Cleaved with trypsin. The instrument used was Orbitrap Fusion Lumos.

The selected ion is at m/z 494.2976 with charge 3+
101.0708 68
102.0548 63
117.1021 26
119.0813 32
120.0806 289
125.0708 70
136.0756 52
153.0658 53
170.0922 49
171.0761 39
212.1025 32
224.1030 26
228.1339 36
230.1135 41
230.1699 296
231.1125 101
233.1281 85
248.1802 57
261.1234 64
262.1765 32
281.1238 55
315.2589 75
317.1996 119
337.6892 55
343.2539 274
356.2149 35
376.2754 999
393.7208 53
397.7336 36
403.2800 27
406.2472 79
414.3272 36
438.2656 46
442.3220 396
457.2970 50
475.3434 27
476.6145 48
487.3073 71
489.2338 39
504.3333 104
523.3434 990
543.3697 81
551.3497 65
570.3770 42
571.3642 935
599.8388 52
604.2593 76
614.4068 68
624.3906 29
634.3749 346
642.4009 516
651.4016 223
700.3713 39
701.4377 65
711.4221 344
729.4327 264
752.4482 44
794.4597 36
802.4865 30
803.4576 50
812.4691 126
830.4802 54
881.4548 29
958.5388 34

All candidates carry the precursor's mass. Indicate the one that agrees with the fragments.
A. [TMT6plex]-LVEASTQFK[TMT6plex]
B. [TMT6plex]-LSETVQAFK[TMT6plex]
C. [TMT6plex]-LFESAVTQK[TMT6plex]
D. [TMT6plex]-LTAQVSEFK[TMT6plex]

Choose A, [TMT6plex]-LVEASTQFK[TMT6plex].

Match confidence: 99%
Annotated peaks: 376.2754 [y1 +K[TMT6plex]]; 523.3434 [y2 +F]; 262.1765 [y2++]; 651.4016 [y3 +Q]; 752.4482 [y4 +T]; 343.2539 [b1 +[TMT6plex]-L]; 442.3220 [b2 +V]; 571.3642 [b3 +E]; 642.4009 [b4 +A]; 729.4327 [b5 +S]; 830.4802 [b6 +T]; 958.5388 [b7 +Q]; 634.3749 [y3-NH3]; 624.3906 [b4-H2O]; 711.4221 [b5-H2O]; 812.4691 [b6-H2O]; 315.2589 [a1]; 414.3272 [a2]; 543.3697 [a3]; 614.4068 [a4]; 701.4377 [a5]; 802.4865 [a6]; 212.1025 [int(TQ-H2O)]; 230.1135 [int(TQ)]; 101.0708 [imm(Q)]; 102.0548 [imm(E)]; 120.0806 [imm(F)]; 230.1699 [tag ion]